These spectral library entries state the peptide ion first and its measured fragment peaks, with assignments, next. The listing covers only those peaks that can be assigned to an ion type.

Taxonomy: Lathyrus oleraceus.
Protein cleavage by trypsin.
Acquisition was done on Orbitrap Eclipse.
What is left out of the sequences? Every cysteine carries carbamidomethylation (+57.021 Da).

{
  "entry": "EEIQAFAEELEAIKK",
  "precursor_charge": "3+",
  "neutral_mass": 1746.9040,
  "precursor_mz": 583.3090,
  "mzs": [102.05, 120.08, 129.10, 130.09, 147.11, 191.12, 200.10, 201.09, 215.14, 219.11, 225.12, 231.10, 241.08, 242.15, 243.13, 259.09, 275.21, 313.19, 347.17, 354.17, 371.19, 459.33, 482.23, 515.79, 553.26, 588.37, 589.33, 624.85, 679.87, 680.36, 688.87, 701.46, 745.42, 830.50, 941.53, 959.54, 1030.57, 1177.64, 1248.68],
  "intensities": [10, 87, 42, 15, 28, 44, 12, 19, 38, 22, 25, 37, 32, 54, 44, 34, 32, 14, 12, 31, 34, 30, 11, 41, 15, 41, 50, 77, 56, 100, 30, 39, 14, 65, 10, 70, 77, 39, 36],
  "ann": ["a1", "immonium F", "y1-H2O", "y1-NH3", "y1", "internal AF-CO", "internal QA", "internal AE", "internal EI-CO", "internal AF", "internal EI-H2O", "a2", "b2-H2O", "internal IQ", "internal EI", "b2", "y2", "internal IQA", "internal QAF", "b3-H2O", "internal EIQ", "y4", "b4-H2O", "y9²⁺", "b5-H2O", "y5", "y10²⁺", "y11²⁺", "y12-H2O²⁺", "y12-NH3²⁺", "y12²⁺", "y6", "y13²⁺", "y7", "y8-H2O", "y8", "y9", "y10", "y11"]
}
Confidence: 99%

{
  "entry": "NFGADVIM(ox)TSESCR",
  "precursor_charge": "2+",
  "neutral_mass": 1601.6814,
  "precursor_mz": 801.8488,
  "mzs": [120.08, 175.12, 205.10, 234.12, 244.09, 245.09, 262.12, 302.11, 319.14, 335.15, 343.16, 373.15, 390.18, 391.16, 422.18, 487.19, 488.18, 500.21, 505.20, 551.22, 576.28, 586.26, 587.25, 604.27, 638.26, 739.30, 822.34, 868.33, 886.34, 935.42, 981.41, 999.42, 1034.49, 1098.49, 1149.52, 1213.52, 1220.56, 1277.58, 1284.55, 1341.57],
  "intensities": [24, 8, 4, 89, 11, 11, 61, 9, 44, 5, 11, 5, 7, 17, 25, 7, 16, 9, 16, 14, 7, 4, 16, 13, 32, 62, 57, 8, 94, 78, 6, 100, 28, 32, 43, 46, 19, 53, 14, 51],
  "ann": ["immonium F", "y1", "internal FG", "a2", "internal GAD", "b2-NH3", "b2", "b3-NH3", "b3", "y2", "internal GADV", "b4-NH3", "b4", "internal FGAD", "y3", "b5-H2O", "b5-NH3", "y8²⁺", "b5", "y4", "a6", "b6-H2O", "b6-NH3", "b6", "y5", "y6", "y7-CH4SO", "y7-H2O", "y7", "y8-CH4SO", "y8-H2O", "y8", "y9-CH4SO", "y9", "y10-CH4SO", "y10", "y11-CH4SO", "y12-CH4SO", "y11", "y12"]
}
Confidence: 99%

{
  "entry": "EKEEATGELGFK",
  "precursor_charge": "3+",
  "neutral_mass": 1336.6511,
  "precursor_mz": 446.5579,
  "mzs": [102.05, 120.08, 129.10, 130.09, 147.11, 240.13, 258.15, 294.18, 351.20, 369.18, 464.29, 498.22, 569.26, 575.32, 593.33, 632.34, 650.35, 751.40],
  "intensities": [27, 100, 97, 36, 57, 27, 11, 34, 75, 14, 77, 23, 17, 11, 22, 9, 90, 24],
  "ann": ["a1", "immonium F", "y1-H2O", "y1-NH3", "y1", "b2-H2O", "b2", "y2", "y3", "b3-H2O", "y4", "b4-H2O", "b5-H2O", "y5-H2O", "y5", "y6-H2O", "y6", "y7"]
}
Confidence: 99%

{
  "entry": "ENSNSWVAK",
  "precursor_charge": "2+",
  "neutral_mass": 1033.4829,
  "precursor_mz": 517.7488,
  "mzs": [84.04, 84.08, 102.05, 129.10, 130.09, 147.11, 159.09, 200.14, 201.12, 202.08, 218.15, 226.08, 244.09, 274.12, 289.11, 313.11, 317.22, 373.19, 388.16, 427.16, 444.22, 475.19, 503.30, 514.19, 590.33, 687.34, 704.37, 774.38, 791.40, 905.44],
  "intensities": [43, 33, 18, 61, 35, 58, 11, 10, 5, 12, 100, 45, 10, 10, 5, 10, 48, 6, 7, 6, 6, 5, 24, 16, 55, 11, 29, 10, 61, 7],
  "ann": ["immonium E-H2O", "immonium K-NH3", "a1", "y1-H2O", "y1-NH3", "y1", "immonium W", "y2-H2O", "y2-NH3", "internal NS", "y2", "b2-H2O", "b2", "internal SW", "internal SNS", "b3-H2O", "y3", "internal SWV", "internal NSW", "b4-H2O", "y8-H2O²⁺", "internal SNSW", "y4", "b5-H2O", "y5", "y6-NH3", "y6", "y7-NH3", "y7", "y8"]
}
Confidence: 99%